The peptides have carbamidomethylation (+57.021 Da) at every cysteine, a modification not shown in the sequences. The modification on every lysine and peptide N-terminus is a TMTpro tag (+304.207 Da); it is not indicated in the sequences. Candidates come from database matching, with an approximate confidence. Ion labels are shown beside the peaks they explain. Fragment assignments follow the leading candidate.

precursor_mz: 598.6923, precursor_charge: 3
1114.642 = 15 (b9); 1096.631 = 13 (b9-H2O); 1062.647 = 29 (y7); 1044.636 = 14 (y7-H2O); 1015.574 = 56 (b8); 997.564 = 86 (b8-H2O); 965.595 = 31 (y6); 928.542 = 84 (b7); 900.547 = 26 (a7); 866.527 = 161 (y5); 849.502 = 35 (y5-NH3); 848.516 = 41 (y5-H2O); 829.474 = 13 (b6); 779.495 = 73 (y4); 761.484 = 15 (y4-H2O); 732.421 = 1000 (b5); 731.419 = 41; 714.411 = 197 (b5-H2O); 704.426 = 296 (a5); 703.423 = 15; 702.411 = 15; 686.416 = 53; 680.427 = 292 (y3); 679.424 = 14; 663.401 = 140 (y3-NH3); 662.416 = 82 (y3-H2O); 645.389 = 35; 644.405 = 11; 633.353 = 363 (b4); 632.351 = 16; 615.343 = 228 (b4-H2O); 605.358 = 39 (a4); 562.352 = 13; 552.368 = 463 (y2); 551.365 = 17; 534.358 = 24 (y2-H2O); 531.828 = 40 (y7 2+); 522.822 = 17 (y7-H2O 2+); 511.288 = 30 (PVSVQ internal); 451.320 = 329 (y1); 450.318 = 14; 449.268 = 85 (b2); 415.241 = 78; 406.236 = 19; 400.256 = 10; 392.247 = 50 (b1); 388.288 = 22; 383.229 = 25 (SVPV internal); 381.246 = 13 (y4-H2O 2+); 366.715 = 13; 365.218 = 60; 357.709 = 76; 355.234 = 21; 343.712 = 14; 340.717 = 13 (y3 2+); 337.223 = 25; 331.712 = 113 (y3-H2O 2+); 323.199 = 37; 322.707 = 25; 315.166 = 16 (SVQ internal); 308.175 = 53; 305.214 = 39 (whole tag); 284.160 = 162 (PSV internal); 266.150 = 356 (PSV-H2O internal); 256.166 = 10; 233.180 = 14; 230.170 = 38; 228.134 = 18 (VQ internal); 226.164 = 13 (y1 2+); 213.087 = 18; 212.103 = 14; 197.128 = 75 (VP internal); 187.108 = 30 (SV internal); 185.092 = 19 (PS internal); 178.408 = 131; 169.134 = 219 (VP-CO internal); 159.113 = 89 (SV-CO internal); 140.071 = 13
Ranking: {"SGPSVPVSVQTK": "99%"}
Mods: only the fixed ones
Formula: C67[13C]14H138N16[15N]4O24
Monoisotopic mass: 1793.0544 Da
Precursor mass error: +0.4 ppm
Explained intensity: 86%
Neutral mass: 1793.055 Da
Order not shown by the fragments: P3-S4

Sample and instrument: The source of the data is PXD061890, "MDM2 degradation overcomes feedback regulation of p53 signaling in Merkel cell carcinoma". Sample origin: Homo sapiens. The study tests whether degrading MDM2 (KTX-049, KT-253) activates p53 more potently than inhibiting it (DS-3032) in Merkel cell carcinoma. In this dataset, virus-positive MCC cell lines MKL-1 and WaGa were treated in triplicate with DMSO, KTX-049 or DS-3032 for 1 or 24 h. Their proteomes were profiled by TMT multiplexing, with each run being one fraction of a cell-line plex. The protease here was trypsin. For these measurements the instrument was Orbitrap Fusion Lumos and fragmentation was done by HCD.